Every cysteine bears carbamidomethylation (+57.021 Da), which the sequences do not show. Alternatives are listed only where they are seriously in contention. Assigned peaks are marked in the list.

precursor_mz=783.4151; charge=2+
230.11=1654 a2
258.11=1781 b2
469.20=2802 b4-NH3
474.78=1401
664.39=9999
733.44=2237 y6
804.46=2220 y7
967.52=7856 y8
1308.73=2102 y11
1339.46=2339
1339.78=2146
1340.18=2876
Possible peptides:
1. QELDIYASICLIK (confidence 0.90)
PTMs: only the fixed ones | Molecular formula: C70H116N16O22S | Calculated mass: 1564.8171 Da | Mass error: -0.9 ppm | Intensity explained: 52% | Bonds covered: 4 of 12 | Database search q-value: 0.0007 | From protein: Isocitrate dehydrogenase [NAD] subunit 1, mitochondrial (BJF96_g6384, A0A2J8BZZ0) | Residues: 133-145 | Taxon: Verticillium dahliae | Neutral mass: 1564.816 Da

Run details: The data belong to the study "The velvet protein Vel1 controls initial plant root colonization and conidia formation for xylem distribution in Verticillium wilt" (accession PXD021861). In terms of species, the sample is from Verticillium dahliae JR2. The protease here was trypsin. Note that the instrument was Q Exactive HF. Fragments with a clear isotope pattern were recalculated as singly charged ions.